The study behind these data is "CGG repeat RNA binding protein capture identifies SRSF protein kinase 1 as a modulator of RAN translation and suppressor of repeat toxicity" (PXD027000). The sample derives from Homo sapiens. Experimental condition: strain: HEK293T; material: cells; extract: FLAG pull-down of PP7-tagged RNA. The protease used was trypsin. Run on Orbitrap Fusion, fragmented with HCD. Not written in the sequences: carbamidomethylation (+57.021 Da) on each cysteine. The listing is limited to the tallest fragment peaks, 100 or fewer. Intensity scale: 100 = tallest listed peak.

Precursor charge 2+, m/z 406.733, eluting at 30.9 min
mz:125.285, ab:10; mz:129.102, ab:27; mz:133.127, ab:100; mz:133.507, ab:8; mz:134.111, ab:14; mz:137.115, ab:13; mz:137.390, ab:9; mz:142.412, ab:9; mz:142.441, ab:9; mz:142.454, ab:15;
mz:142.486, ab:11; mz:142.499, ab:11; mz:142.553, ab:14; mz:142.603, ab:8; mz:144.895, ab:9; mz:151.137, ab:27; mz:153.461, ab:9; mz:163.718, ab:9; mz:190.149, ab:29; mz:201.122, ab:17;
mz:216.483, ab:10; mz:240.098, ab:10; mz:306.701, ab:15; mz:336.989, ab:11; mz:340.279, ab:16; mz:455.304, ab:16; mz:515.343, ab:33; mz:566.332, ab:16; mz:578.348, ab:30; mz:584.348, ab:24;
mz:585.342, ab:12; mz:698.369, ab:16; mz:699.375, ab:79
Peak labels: y1-H2O (133.127) | y6 (699.375) | y1 (151.137) | y5 (584.348) | a2 (201.122) | y3 (340.279) | y4 (455.304) | y5-H2O (566.332) | y1-NH3 (134.111)
Candidates:
1. IDEDGK(+4.03)K(+4.03) [highly likely]
2. LDEDGK(+4.03)K(+4.03) [less likely]
These differ only by I and L, which have the same mass.
Intensity explained: 48% | Backbone bonds with an ion: 5 of 6 | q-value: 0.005 | Residues whose order the peaks leave open: G5-K6